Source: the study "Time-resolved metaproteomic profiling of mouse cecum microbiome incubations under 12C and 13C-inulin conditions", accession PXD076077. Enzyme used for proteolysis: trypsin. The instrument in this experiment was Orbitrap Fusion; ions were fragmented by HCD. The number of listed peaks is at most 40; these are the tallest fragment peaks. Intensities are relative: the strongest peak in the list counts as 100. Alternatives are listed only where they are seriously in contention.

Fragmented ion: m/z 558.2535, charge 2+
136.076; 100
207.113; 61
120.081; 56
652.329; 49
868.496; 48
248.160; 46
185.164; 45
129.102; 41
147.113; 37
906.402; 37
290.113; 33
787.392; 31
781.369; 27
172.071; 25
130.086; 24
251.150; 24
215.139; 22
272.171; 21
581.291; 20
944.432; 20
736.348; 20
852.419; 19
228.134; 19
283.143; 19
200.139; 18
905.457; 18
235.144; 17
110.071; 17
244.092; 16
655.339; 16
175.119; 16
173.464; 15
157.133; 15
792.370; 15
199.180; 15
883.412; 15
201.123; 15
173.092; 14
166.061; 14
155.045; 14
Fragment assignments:
- immonium F, 120.081
- y1-18, 129.102
- y1-17, 130.086
- immonium Y, 136.076
- y1, 147.113
- b2-17, 155.045
- b2, 172.071
- y2, 248.160
- y5, 581.291
- y6, 652.329
- y7, 781.369
- y8, 944.432
Candidates, best first:
#1 GNYEAFADTK (0.99)
Modifications: none
Calculated monoisotopic mass: 1114.4931 Da
Precursor error: -0.6 ppm
Explained intensity: 42%
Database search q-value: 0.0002
Observed mass: 1114.492 Da